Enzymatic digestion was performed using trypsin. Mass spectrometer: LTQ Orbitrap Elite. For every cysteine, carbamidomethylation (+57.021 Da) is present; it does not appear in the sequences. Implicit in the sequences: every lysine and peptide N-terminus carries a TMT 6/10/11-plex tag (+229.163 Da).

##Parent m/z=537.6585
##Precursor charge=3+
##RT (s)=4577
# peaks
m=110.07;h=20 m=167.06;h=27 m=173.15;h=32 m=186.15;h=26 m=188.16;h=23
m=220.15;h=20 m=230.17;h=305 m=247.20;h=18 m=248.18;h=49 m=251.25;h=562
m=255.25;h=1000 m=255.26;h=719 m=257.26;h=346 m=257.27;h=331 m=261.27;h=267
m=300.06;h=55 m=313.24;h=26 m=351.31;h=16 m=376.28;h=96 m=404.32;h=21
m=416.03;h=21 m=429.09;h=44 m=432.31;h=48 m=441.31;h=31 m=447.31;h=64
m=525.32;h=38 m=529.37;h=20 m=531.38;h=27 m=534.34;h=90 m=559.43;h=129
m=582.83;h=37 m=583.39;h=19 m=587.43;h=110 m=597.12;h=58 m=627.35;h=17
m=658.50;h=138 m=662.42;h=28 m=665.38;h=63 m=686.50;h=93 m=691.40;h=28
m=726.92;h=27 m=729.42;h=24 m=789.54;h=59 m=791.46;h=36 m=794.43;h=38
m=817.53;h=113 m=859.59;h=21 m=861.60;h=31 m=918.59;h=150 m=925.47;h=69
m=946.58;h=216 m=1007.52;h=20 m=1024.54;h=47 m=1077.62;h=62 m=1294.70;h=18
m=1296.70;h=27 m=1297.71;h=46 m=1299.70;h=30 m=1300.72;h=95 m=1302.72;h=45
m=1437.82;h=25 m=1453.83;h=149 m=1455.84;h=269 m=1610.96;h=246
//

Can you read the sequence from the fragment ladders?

Precursor record: m/z 537.6585 | charge 3+ | neutral mass 1609.954 Da.

Starting from water plus a proton (19.018), the y series reads from the C-terminus:
y1 376.28: +357.26 = K(+229.16)
y2 447.31: +71.03 = A
y3 534.34: +87.03 = S
y4 665.38: +131.04 = M
y5 794.43: +129.05 = E
y6 925.47: +131.04 = M
y7 1024.54: +99.07 = V
MH+ minus the last y ion: 586.42 = K(+229.16) with the terminal +229.16

b series, N-terminal residue first, counted from a proton (1.007):
b1 587.43: +586.42 = K(+229.16) with the terminal +229.16
b2 686.50: +99.07 = V
b3 817.53: +131.03 = M
b4 946.58: +129.05 = E
b5 1077.62: +131.04 = M
The whole peptide (MH+ - H2O) lies 515.33 above the last b ion, matching an unassigned stretch

Peptide: KVMEMSAK | calculated mass: 1609.950 Da.

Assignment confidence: very high, 99%
Identified fragments: {"whole tag": 230.17, "precursor": 1610.96, "b4": 946.58, "a2": 658.50, "a1": 559.43, "b3": 817.53, "b1": 587.43, "y1": 376.28, "b2": 686.50, "y3": 534.34, "y6": 925.47, "y2": 447.31, "y4": 665.38, "b5": 1077.62, "a3": 789.54, "y7": 1024.54, "y5": 794.43, "b6^2": 582.83}